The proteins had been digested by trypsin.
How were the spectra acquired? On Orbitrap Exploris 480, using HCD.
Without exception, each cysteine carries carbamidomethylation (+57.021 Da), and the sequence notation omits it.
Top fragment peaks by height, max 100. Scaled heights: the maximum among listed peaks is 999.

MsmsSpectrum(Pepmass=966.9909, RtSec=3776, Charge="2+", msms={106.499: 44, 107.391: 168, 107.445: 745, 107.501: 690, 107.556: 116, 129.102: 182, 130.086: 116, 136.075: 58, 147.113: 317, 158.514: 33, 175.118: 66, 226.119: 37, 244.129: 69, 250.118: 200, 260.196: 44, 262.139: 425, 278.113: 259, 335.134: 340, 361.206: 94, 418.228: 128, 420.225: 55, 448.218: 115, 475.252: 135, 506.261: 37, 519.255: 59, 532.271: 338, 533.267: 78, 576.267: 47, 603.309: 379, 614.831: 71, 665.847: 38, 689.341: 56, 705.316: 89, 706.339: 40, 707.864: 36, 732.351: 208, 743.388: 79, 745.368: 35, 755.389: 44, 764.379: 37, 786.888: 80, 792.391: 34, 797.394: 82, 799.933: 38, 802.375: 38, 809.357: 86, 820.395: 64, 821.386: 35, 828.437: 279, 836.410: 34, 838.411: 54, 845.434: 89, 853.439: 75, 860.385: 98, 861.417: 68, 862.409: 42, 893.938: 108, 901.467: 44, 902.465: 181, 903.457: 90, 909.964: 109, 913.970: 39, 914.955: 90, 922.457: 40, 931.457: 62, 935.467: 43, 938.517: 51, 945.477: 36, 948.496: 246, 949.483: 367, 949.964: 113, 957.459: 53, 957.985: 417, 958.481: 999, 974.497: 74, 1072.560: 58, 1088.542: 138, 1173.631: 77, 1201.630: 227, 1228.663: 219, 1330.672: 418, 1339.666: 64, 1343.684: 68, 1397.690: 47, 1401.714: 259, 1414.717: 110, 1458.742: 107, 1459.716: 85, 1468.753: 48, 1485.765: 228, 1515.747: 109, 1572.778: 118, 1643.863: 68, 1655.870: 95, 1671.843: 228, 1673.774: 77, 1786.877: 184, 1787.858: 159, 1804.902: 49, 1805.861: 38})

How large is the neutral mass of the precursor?
(m/z − 1.00728) × 2 = 1931.967 Da.

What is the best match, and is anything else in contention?
NYGIAADRLNIEAGGGVDK
P(correct): 99%

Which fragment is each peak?
958.481 is prec-NH3^2; 262.139 is y2; 1330.672 is b12; 957.985 is prec-H2O^2; 603.309 is y7; 335.134 is b3; 532.271 is y6; 147.113 is y1; 828.437 is y17^2; 278.113 is b2; 1401.714 is b13; 1671.843 is b17; 1485.765 is y15; 1201.630 is b11; 1228.663 is y12; 732.351 is y8; 250.118 is a2; 1786.877 is b18; 129.102 is y1-H2O; 1088.542 is b10; 475.252 is y5; 418.228 is y4; 1572.778 is b16; 130.086 is y1-NH3; 448.218 is b4; 1414.717 is y14; 1515.747 is b15; 909.964 is y18^2; 893.938 is b18^2; 1458.742 is b14; 1655.870 is y17; 361.206 is y3; 845.434 is y9; 705.316 is b7; 786.888 is b16^2; 743.388 is y15^2; 1173.631 is a11; 974.497 is b9; 614.831 is y12^2; 244.129 is y2-H2O; 861.417 is b8; 1343.684 is y13; 519.255 is b5; 1072.560 is y11; 136.075 is immonium Y; 420.225 is a4; 1468.753 is y15-NH3; 1397.690 is y14-NH3; 901.467 is y18-NH3^2; 799.933 is y16^2; 665.847 is b12^2; 707.864 is y14^2; 836.410 is b17^2

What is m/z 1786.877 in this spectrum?
Ion b18 is the peak at m/z 1786.877: the first 18 residues (NYGIAADRLNIEAGGGVD), charge 1+.

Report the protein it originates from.
Outer membrane protein 40 (BILFYP9_04713, A0A6N2XH42, Bacteroides intestinalis), residues 363 to 381 (shared; other genes: 4).